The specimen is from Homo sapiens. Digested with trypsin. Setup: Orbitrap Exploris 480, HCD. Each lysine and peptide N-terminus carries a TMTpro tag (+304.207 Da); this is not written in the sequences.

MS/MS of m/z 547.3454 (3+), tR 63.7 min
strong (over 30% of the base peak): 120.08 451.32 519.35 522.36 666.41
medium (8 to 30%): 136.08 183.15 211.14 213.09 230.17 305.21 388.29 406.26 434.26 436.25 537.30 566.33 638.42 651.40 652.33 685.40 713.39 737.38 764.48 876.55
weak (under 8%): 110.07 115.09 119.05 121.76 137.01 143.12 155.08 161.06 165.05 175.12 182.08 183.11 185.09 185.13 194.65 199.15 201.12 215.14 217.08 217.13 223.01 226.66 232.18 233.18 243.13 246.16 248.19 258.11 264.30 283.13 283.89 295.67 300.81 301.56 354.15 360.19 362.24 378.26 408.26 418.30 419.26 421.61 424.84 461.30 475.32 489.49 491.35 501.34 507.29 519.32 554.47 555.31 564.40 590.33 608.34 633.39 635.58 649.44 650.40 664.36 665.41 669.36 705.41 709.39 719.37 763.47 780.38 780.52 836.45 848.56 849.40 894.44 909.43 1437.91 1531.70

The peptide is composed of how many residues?
9 residues in total.

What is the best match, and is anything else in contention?
TLFPLIEAK
Confidence: 99%

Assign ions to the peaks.
451.32  y1
522.36  y2
651.40  y3
764.48  y4
406.26  b1
519.35  b2
666.41  b3
763.47  b4
876.55  b5
633.39  y3-18
501.34  b2-18
378.26  a1
491.35  a2
638.42  a3
848.56  a5
183.15  int(PL-28)
211.14  int(PL)
215.14  int(IE-28)
243.13  int(IE)
120.08  imm. F
305.21  cleaved tag

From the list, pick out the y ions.
y1, y2, y3 and y4.